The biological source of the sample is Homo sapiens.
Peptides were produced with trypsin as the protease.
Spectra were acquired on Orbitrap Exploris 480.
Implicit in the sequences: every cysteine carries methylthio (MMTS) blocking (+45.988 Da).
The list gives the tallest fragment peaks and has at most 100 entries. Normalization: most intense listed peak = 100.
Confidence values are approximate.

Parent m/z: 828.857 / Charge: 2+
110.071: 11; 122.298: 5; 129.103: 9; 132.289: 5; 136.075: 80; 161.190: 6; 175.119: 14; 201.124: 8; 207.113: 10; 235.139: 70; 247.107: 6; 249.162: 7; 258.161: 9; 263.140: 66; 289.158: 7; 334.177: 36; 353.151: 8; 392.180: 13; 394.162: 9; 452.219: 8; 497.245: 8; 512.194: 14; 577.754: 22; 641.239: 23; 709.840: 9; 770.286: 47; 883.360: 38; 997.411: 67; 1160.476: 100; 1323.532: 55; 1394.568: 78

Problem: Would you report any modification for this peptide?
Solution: No modifications to list.

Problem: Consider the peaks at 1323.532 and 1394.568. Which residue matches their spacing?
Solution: Difference 71.036, in line with alanine (A) (residue mass 71.037).

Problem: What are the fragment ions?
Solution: 136.075 [imm(Y)]; 175.119 [y(1)]; 258.161 [y(2)-H2O]; 263.140 [b(2)]; 334.177 [b(3)]; 497.245 [b(4)]; 512.194 [y(4)]; 641.239 [y(5)]; 770.286 [y(6)]; 883.360 [y(7)]; 997.411 [y(8)]; 1160.476 [y(9)]; 1323.532 [y(10)]; 1394.568 [y(11)]

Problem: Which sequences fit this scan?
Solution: VYAYYNLEESCTR - 0.99

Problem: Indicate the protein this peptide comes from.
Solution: Complement C3 (C3, P01024), residues 1479 to 1491.

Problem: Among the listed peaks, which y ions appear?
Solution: y1, y4, y5, y6, y7, y8, y9, y10 and y11.

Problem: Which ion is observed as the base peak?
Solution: The ion y(9) accounts for m/z 1160.476: the last 9 residues (YNLEESCTR), charge 1+.